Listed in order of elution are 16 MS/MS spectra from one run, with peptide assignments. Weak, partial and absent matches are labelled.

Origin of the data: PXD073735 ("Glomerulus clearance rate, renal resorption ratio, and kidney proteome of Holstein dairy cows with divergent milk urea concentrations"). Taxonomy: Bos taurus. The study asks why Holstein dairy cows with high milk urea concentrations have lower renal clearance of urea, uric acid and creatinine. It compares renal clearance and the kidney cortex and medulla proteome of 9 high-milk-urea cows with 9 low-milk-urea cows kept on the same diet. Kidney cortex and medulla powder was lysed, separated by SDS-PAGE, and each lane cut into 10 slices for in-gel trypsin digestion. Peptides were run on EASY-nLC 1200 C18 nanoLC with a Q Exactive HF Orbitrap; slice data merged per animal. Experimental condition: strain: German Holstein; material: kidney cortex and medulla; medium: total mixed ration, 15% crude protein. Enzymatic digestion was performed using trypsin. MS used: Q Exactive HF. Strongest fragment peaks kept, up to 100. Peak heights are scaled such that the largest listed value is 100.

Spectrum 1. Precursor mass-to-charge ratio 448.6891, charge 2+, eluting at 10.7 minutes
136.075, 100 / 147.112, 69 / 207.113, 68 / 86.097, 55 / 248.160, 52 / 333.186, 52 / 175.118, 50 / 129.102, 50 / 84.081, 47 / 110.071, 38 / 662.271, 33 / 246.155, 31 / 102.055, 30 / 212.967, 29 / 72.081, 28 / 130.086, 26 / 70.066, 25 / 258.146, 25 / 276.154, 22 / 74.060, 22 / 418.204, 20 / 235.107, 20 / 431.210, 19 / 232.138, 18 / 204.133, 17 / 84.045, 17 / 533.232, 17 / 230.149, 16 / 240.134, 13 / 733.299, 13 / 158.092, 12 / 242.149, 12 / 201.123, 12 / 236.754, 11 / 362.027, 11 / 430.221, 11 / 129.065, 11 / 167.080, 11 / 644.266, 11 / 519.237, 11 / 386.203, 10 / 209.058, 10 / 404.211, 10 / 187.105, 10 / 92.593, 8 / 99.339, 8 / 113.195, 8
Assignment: YAEDGEGR (fairly high, 95%)
Precursor error: -3.9 ppm
Intensity explained: 34%
Cleavages seen: 6 of 7
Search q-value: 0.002
Source protein: Inward rectifier potassium channel 16 (KCNJ16, Q0VD28)
Residues: 224-231
Species: Bos taurus
Residues whose order the peaks leave open: G5-E6
Assigned peaks:
84.045 → E-H2O immonium
102.055 → E immonium
136.075 → Y immonium
158.092 → y1-NH3+
175.118 → y1+
207.113 → a2+
232.138 → y2+
235.107 → b2+
418.204 → y4+
533.232 → y5+
644.266 → y6-H2O+
662.271 → y6+
733.299 → y7+

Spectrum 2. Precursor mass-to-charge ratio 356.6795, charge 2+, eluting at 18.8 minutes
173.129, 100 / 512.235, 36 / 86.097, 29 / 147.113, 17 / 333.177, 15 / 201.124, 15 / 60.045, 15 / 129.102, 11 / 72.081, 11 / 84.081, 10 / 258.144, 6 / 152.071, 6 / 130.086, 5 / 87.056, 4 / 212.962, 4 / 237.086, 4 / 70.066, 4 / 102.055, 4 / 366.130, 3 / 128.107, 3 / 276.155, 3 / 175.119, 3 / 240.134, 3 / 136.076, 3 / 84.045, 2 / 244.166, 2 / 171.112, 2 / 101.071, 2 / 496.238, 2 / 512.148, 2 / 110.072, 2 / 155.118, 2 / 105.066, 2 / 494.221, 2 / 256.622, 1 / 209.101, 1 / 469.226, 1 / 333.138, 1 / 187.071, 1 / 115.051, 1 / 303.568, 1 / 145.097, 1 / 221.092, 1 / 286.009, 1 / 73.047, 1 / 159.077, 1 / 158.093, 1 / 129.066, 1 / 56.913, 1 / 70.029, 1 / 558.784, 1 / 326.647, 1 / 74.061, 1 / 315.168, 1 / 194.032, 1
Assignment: none found

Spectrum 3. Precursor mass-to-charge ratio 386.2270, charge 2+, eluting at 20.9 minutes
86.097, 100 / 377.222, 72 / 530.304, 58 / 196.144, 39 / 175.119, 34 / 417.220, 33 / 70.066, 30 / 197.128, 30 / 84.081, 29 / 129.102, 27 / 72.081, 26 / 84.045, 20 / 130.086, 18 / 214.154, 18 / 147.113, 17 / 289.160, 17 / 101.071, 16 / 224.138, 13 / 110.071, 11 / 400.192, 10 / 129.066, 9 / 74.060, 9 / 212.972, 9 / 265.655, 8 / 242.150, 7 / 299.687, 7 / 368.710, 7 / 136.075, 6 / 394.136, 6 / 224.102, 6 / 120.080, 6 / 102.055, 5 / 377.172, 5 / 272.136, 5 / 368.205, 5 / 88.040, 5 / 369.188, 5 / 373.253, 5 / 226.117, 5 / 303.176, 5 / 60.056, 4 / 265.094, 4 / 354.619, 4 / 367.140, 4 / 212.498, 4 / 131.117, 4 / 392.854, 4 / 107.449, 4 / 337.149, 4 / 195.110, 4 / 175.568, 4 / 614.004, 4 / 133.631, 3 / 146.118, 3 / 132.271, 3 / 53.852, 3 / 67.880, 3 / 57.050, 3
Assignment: QLLNAGR (very low, 35%)
Assigned peaks:
84.045 → Q-NH3 immonium
86.097 → L/I immonium
101.071 → a1+
129.066 → internal-AG
175.119 → y1+
214.154 → a2+
224.138 → b2-H2O+
242.150 → b2+
265.655 → y5++
303.176 → y3+
377.222 → precursor-H2O++
400.192 → y4-NH3+
417.220 → y4+
530.304 → y5+

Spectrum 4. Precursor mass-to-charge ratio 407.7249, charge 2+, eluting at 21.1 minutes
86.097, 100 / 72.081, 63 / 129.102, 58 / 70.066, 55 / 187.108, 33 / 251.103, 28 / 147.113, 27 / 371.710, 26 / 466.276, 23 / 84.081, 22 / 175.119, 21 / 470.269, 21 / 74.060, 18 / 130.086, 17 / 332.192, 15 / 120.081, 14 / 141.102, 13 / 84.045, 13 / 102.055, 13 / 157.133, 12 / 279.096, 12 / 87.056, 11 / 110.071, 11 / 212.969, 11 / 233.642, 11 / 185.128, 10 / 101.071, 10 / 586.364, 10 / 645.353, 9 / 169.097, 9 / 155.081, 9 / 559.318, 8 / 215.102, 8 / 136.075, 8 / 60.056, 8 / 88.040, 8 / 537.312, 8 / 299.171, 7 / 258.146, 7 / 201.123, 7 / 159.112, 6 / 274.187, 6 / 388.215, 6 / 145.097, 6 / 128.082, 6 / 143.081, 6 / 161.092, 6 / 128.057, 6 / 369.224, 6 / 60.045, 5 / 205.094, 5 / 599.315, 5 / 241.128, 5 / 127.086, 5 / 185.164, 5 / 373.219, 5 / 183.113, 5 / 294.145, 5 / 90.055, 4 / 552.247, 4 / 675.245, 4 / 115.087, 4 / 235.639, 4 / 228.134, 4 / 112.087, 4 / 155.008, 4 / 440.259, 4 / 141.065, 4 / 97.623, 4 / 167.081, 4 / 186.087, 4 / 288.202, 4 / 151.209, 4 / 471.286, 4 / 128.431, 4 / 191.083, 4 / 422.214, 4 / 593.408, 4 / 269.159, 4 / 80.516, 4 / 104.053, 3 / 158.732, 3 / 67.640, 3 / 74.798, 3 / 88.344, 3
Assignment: no peptide assigned

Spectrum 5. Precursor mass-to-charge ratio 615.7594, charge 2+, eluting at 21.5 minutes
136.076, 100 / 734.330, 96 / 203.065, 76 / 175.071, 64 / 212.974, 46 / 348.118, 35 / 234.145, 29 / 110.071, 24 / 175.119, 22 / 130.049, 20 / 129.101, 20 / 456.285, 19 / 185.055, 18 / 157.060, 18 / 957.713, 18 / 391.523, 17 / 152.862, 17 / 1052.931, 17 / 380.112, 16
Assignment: unknown

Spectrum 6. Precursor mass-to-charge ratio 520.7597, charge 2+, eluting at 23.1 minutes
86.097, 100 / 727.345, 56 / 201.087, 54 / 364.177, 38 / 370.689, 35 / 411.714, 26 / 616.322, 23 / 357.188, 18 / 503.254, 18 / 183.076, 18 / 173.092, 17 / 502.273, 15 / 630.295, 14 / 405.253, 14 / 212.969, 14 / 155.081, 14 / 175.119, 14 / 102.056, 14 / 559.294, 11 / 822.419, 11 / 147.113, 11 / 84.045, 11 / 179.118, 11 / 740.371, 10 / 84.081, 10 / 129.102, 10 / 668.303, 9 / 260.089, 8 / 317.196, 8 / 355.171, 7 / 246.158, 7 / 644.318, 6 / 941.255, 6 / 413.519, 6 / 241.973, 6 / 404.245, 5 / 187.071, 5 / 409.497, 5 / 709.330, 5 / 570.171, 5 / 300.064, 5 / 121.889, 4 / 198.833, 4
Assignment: not identified

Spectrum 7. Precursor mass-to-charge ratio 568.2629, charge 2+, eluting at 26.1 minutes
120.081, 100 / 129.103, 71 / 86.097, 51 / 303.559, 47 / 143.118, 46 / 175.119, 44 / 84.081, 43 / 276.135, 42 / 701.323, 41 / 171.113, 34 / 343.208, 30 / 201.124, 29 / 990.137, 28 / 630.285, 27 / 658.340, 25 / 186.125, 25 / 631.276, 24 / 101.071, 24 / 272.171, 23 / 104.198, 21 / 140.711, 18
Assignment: unidentified

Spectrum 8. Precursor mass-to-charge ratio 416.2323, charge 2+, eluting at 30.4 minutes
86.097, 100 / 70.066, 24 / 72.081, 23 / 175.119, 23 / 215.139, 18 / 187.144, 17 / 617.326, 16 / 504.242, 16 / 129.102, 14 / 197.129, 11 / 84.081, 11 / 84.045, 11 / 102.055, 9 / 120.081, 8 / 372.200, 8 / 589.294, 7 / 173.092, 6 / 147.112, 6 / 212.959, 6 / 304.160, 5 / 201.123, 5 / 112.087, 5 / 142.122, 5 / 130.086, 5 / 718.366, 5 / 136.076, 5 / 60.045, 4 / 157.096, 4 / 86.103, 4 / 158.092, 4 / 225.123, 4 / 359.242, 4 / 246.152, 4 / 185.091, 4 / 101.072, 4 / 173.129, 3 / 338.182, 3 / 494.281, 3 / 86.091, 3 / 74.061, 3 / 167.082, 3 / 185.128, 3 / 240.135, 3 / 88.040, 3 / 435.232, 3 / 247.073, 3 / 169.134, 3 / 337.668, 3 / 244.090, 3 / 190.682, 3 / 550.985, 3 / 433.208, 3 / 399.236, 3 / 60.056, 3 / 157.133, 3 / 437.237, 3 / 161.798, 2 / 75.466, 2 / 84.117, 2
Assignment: LTIAEER (fairly high, 95%)
Precursor error: +0.3 ppm
Intensity explained: 53%
Cleavages seen: 6 of 6
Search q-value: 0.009
Residues whose order the peaks leave open: none
Assigned peaks:
74.061 → T immonium
84.045 → E-H2O immonium
86.097 → L/I immonium
102.055 → E immonium
112.087 → R-NH3 immonium
157.133 → internal-IA-CO
158.092 → y1-NH3+
175.119 → y1+
185.128 → internal-IA
187.144 → a2+
197.129 → b2-H2O+
215.139 → b2+
304.160 → y2+
433.208 → y3+
504.242 → y4+
617.326 → y5+
718.366 → y6+

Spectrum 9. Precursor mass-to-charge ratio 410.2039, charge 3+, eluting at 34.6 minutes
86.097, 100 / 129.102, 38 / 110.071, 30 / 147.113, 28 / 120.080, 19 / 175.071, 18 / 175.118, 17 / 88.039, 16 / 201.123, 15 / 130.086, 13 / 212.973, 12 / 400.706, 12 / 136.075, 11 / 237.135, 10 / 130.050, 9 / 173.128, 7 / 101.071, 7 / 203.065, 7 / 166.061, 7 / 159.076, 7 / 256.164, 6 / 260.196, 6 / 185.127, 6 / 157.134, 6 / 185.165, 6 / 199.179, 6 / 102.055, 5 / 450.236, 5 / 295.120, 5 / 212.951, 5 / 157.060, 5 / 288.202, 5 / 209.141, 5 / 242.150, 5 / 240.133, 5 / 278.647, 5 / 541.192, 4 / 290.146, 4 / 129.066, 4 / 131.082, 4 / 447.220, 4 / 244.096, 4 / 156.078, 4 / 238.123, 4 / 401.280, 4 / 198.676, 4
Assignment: unassigned

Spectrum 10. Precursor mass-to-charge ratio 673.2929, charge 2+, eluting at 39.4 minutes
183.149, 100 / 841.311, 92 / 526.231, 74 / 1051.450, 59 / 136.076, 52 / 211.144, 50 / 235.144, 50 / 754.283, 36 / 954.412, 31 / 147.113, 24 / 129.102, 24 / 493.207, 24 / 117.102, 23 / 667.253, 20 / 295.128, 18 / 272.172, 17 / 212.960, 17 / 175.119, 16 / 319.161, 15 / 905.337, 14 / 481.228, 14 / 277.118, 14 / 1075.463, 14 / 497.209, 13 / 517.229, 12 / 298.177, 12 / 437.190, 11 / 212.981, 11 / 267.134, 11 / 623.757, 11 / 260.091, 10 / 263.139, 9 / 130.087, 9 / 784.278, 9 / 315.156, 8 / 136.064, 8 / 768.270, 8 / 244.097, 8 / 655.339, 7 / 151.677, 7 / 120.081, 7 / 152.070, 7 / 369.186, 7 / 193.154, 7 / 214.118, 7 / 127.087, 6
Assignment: not identified

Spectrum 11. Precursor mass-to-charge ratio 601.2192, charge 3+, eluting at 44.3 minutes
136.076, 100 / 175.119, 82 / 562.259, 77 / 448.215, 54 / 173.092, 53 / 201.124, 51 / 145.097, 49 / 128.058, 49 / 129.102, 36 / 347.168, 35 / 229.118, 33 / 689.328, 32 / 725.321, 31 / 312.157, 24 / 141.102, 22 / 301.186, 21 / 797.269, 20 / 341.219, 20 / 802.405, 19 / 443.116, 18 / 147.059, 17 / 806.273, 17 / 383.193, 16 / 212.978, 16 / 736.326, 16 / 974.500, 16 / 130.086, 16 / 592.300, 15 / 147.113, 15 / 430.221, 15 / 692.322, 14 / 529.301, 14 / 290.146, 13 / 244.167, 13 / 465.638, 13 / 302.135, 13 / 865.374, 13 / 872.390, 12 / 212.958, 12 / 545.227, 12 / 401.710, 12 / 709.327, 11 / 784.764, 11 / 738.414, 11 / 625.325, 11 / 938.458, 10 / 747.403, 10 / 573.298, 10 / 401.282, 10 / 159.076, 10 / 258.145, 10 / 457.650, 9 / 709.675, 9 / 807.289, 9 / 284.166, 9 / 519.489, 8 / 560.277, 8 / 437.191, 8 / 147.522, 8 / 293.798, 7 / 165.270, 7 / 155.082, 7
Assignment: no peptide assigned

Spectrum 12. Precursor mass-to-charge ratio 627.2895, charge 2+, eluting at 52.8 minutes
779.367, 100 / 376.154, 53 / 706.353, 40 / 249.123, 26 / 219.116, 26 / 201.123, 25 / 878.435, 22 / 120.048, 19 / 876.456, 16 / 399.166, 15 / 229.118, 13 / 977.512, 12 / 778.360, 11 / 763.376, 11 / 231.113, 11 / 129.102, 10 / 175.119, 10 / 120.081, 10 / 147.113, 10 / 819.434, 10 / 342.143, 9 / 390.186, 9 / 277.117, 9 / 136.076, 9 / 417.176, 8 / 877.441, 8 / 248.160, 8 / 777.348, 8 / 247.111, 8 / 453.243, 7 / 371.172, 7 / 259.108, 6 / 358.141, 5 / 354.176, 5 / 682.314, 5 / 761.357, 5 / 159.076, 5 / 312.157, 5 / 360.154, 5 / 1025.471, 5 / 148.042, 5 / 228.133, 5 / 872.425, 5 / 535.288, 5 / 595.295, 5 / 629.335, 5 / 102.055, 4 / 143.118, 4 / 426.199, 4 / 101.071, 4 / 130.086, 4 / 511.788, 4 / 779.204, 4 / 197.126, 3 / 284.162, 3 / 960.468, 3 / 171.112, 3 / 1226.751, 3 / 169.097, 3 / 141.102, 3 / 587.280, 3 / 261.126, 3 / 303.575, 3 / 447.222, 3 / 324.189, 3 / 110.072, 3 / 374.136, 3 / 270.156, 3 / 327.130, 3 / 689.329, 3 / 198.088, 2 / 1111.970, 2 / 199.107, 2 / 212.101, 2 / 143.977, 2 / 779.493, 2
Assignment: unassigned
Several fragments fit a peptide of similar m/z: EFTGLGNC[Propionamide]ITK/2 at m/z 627.31, with y1+ 147.113, y2+ 248.160, b2+ 277.117, y4+ 535.288, y6+ 706.353, y7+ 819.434, y8+ 876.456, y9+ 977.512

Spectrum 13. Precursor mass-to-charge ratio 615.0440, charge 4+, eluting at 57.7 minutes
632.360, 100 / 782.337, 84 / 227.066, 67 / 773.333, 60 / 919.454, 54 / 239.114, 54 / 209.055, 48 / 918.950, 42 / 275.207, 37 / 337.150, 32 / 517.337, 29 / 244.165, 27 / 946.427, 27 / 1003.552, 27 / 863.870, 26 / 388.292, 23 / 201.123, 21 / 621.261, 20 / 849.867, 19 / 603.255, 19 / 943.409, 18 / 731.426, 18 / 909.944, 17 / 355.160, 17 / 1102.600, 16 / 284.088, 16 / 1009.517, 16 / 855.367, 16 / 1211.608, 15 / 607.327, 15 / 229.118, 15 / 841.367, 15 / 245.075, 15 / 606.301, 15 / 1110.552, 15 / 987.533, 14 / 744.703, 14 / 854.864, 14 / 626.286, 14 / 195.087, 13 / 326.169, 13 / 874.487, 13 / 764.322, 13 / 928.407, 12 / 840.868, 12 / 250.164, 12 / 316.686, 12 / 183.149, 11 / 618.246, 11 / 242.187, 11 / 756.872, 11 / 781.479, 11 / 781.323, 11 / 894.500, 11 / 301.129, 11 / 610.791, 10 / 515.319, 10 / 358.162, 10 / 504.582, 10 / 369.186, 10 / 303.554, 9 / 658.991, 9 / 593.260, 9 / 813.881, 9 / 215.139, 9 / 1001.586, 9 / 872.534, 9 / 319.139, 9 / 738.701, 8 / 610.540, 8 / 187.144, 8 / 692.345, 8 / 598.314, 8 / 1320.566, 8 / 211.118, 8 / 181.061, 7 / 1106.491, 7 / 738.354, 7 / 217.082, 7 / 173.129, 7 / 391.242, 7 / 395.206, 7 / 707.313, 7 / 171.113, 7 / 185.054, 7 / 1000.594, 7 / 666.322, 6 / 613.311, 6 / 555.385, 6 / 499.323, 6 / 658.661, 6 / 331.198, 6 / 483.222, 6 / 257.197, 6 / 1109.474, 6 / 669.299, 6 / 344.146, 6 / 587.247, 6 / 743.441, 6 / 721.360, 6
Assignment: no reliable match

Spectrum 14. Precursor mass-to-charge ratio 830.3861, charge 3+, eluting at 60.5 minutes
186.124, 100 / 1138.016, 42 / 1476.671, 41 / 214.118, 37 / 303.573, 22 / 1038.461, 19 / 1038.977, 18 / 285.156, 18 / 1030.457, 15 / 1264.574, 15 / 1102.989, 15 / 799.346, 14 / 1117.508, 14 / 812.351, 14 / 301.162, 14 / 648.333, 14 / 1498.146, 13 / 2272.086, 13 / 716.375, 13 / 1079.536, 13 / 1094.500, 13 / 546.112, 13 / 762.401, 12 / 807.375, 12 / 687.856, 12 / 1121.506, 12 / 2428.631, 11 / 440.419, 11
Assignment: unassigned

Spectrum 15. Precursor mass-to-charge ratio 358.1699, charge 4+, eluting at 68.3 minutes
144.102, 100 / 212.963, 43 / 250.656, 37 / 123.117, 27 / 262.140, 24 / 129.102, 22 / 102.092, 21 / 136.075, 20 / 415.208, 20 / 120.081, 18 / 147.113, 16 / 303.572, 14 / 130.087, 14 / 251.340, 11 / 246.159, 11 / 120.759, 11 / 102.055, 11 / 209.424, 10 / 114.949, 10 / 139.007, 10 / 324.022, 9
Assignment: no peptide assigned

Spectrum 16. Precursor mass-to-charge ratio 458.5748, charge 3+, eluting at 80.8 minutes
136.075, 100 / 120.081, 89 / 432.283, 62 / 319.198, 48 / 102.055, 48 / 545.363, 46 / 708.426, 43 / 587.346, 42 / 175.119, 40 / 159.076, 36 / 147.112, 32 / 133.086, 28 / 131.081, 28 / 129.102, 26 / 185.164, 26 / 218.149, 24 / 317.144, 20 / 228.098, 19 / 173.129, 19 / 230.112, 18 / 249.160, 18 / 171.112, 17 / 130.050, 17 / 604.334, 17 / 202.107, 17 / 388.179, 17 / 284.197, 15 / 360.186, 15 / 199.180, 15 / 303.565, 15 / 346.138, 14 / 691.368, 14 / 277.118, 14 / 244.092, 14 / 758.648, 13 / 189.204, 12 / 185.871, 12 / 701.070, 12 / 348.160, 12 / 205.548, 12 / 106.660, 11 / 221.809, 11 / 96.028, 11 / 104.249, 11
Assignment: none found